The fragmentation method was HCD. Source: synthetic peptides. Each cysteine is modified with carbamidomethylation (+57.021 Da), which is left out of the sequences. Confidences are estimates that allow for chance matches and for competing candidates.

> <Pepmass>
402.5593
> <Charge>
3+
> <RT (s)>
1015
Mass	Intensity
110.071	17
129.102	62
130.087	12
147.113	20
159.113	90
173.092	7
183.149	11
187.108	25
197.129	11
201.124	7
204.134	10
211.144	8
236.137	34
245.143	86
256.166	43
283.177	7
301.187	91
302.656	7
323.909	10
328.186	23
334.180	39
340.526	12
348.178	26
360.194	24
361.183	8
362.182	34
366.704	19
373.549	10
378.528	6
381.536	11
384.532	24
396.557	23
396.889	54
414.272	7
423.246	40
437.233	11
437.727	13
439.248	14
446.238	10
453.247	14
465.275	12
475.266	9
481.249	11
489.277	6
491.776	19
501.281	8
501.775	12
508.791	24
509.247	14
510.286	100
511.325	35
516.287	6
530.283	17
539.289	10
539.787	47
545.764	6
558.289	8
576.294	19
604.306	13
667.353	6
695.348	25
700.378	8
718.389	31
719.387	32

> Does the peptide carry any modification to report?
Negative.

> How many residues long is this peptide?
Length: 11 residues.

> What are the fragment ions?
110.071 -> imm. H, 129.102 -> y1-H2O, 130.087 -> y1-NH3, 147.113 -> y1, 159.113 -> a2, 183.149 -> int PL-CO, 187.108 -> b2, 204.134 -> y2, 211.144 -> int PL, 256.166 -> y5 2+, 283.177 -> y3-H2O, 301.187 -> y3, 340.526 -> y9 3+, 348.178 -> b6 2+, 373.549 -> y10 3+, 396.557 -> p-H2O 3+, 396.889 -> p-NH3 3+, 414.272 -> y4, 437.233 -> y8-H2O 2+, 437.727 -> y8-NH3 2+, 446.238 -> y8 2+, 453.247 -> b8 2+, 501.281 -> y9-H2O 2+, 501.775 -> b9 2+, 509.247 -> int KQDH, 510.286 -> y9 2+, 511.325 -> y5, 530.283 -> b10 2+, 558.289 -> b5, 667.353 -> a6, 695.348 -> b6

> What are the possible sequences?
SVKQDHPLPGK
Confidence: 0.99
Lower-ranked matches: none close